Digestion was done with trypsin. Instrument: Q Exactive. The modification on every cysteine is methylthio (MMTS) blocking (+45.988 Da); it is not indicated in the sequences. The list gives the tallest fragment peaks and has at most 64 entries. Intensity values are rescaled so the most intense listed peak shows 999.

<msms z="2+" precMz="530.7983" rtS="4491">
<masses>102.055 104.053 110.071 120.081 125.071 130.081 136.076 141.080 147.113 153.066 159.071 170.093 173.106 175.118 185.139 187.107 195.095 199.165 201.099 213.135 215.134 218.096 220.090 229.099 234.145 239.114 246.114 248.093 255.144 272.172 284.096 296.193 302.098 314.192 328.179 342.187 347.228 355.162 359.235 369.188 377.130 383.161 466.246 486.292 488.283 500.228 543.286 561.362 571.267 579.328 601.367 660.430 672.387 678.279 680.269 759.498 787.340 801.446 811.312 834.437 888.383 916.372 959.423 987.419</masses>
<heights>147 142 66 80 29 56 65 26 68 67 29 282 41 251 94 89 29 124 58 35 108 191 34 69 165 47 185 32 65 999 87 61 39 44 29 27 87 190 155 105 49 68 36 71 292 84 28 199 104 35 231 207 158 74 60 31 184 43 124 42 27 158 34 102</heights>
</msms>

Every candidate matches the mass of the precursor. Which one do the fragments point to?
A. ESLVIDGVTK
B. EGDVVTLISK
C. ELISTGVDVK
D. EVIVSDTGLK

B, that is, EGDVVTLISK. Ion types: b and y; matched: 2 for A, 7 for B, 1 for C and 1 for D.

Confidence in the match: very high
Identified fragments: a1+ = 102.055 | y1+ = 147.113 | y2+ = 234.145 | b3+ = 302.098 | y3+ = 347.228 | y5+ = 561.362 | y6+ = 660.430 | y7+ = 759.498